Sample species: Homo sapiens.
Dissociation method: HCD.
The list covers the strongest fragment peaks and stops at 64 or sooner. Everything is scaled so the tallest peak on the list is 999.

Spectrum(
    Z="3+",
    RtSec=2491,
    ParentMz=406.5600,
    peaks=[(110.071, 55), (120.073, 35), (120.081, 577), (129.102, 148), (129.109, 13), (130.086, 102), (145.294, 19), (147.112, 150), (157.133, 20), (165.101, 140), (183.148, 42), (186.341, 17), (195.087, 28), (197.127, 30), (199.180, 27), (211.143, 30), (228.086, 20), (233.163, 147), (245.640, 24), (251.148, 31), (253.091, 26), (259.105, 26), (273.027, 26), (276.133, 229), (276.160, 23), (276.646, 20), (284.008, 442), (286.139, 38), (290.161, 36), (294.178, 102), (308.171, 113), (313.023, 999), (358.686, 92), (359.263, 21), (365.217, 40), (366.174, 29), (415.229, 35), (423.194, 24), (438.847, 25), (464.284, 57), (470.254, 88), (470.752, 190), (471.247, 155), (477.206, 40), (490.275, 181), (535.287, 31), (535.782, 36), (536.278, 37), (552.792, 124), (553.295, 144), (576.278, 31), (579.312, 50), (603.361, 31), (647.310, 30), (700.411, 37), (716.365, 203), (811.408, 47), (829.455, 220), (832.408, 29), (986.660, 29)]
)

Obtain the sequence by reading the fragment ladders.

Taking the precursor at m/z 406.5600 with its charge of 3+, we get a neutral mass of 1216.658 Da.

y-ion ladder, read starting at the C-terminus, from H2O plus a proton (19.018):
y1 147.112: +128.094 = K
y2 294.178: +147.066 = F
y3 365.217: +71.039 = A
y4 464.284: +99.067 = V
y5 579.312: +115.028 = D
y6 716.365: +137.053 = H
y7 829.455: +113.090 = L/I
From the end of the y ladder to the whole peptide (MH+): 388.21 = an unresolved gap

That gives [388.21 Da]LHDVAFK; these steps do not settle the rest. L = Leu or Ile.

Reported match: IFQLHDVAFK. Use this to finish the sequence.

388.21 Da is IFQ, whose residues add up to 388.211.
Total: 1216.660 Da calculated, 1216.658 Da from the precursor.

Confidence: 99%
Fragment matches: 120.081 is immonium F, 829.455 is y7, 716.365 is y6, 470.752 is y8-NH3^2, 147.112 is y1, 129.102 is y1-H2O, 233.163 is a2, 553.295 is y9^2 13C, 552.792 is y9^2, 294.178 is y2, 130.086 is y1-NH3, 358.686 is y6^2, 470.254 is y8-H2O^2, 464.284 is y4, 110.071 is immonium H, 579.312 is y5, 365.217 is y3, 286.139 is DVA internal, 536.278 is b9^2, 290.161 is y5^2, 415.229 is y7^2, 366.174 is LHD internal, 423.194 is HDVA internal